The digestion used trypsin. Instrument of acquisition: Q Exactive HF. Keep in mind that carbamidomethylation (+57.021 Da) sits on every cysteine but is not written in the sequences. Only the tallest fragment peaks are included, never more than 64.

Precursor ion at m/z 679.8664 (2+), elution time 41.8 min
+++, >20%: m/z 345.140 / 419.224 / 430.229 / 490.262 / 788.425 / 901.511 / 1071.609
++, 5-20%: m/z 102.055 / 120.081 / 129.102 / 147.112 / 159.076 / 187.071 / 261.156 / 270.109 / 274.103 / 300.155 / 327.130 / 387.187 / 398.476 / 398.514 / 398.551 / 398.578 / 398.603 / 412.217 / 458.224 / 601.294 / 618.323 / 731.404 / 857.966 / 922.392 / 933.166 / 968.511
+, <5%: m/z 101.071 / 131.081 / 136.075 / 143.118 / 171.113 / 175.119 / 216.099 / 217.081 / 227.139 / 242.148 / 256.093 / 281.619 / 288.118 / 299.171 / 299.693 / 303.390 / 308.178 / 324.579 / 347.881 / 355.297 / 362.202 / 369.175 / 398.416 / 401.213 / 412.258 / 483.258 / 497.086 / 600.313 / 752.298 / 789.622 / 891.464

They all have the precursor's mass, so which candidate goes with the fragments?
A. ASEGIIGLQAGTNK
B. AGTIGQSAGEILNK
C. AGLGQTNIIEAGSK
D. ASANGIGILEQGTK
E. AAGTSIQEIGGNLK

A

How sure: 99%
Peak annotations:
- imm. Q, 101.071
- imm. E, 102.055
- y1-H2O, 129.102
- a2, 131.081
- internal GI-CO, 143.118
- y1, 147.112
- b2, 159.076
- internal GI, 171.113
- internal EG, 187.071
- internal TN, 216.099
- internal SE, 217.081
- internal LQ, 242.148
- internal SEG-H2O, 256.093
- y2, 261.156
- b3-H2O, 270.109
- internal SEG, 274.103
- b3, 288.118
- internal GLQ, 299.171
- internal EGI, 300.155
- b4-H2O, 327.130
- b4, 345.140
- y3, 362.202
- internal SEGI, 387.187
- y4-H2O, 401.213
- internal IGLQ, 412.258
- y4, 419.224
- a5, 430.229
- b5, 458.224
- y5, 490.262
- y6-H2O, 600.313
- y6-NH3, 601.294
- y6, 618.323
- y7, 731.404
- y8, 788.425
- y9, 901.511
- y11, 1071.609